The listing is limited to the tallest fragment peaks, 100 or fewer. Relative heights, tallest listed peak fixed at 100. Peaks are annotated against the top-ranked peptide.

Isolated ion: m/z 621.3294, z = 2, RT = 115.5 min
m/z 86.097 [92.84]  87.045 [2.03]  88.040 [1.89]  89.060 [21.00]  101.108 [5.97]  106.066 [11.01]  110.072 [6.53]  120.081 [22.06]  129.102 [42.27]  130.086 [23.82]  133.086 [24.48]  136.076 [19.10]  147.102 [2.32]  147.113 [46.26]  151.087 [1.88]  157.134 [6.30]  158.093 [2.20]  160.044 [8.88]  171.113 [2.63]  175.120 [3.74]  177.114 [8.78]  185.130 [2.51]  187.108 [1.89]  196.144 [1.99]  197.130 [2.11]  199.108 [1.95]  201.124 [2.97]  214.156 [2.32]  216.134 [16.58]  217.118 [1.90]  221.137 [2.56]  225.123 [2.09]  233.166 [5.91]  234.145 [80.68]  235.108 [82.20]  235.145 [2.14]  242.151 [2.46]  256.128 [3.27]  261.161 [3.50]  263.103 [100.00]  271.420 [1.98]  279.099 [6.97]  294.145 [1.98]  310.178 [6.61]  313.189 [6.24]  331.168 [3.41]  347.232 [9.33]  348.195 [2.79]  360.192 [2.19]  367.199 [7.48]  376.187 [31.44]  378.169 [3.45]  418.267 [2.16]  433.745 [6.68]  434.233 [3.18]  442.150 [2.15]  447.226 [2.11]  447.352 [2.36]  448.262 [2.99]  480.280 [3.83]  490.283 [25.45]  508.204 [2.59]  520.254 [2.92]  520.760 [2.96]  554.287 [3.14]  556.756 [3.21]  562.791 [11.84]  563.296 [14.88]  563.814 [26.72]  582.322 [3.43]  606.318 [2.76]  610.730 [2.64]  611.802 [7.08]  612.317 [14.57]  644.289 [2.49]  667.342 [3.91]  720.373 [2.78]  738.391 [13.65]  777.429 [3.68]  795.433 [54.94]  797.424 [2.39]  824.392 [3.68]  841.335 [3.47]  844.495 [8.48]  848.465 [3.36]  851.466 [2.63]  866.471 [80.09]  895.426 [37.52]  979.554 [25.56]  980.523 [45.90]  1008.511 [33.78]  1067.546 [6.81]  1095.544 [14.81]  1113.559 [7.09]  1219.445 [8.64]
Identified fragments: nothing assigned
Putative peptide: unassigned
Observed mass: 1240.644 Da

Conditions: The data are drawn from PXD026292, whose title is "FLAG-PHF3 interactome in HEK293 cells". Sample source (organism): Homo sapiens. Enzyme used for proteolysis: trypsin. Mass spectrometer: Q Exactive. Fragmentation method: HCD.